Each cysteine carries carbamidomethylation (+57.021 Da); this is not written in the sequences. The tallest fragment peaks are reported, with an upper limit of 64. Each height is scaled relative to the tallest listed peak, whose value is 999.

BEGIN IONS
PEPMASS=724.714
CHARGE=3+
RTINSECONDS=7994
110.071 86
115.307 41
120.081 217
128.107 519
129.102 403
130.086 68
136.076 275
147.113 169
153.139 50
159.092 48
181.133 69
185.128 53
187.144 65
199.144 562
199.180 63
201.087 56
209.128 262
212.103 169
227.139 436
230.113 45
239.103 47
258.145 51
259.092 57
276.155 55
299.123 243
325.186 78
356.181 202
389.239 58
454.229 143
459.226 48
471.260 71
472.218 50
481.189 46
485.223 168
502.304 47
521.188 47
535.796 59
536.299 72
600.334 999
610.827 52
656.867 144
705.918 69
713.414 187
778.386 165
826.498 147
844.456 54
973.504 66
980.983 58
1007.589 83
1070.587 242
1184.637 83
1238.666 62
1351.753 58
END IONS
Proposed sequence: [Acetyl]-LAEEFDIKNPM[Oxidation]LIPNIEK
Chance of being right: 0.85
PTMs: acetylation on the N-terminus and oxidation on M11 | Formula: C98H158N22O31S | Intensity explained: 79% | Protein match: Large ribosomal subunit protein uL5 (rplE, B9L6M1)
Marked peaks: 120.081 is immonium F | 128.107 is a1 | 129.102 is y1-H2O | 130.086 is y1-NH3 | 147.113 is y1 | 199.144 is a2 | 201.087 is int. AE | 209.128 is b2-H2O | 212.103 is int. NP | 227.139 is b2 | 258.145 is y2-H2O | 259.092 is int. EE | 276.155 is y2 | 325.186 is int. IPN | 356.181 is b3 | 389.239 is y3 | 454.229 is int. PNIE | 471.260 is int. PM[Oxidation]LI | 472.218 is int. NPM[Oxidation]L | 485.223 is b4 | 521.188 is int. EEFD | 535.796 is y9²⁺ | 536.299 is y9²⁺ isotope | 600.334 is y5 | 656.867 is y11²⁺ | 713.414 is y6 | 778.386 is b13-NH3²⁺ | 826.498 is y7 | 844.456 is y14²⁺ | 973.504 is y16²⁺ | 1070.587 is y9 | 1184.637 is y10

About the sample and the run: Material from Nautilia sp. PV-1 was analysed. The sample: strain: PV-1; material: cells; genome: NZ_CP026530. The proteins underwent trypsin digestion. Acquisition was done on Q Exactive HF.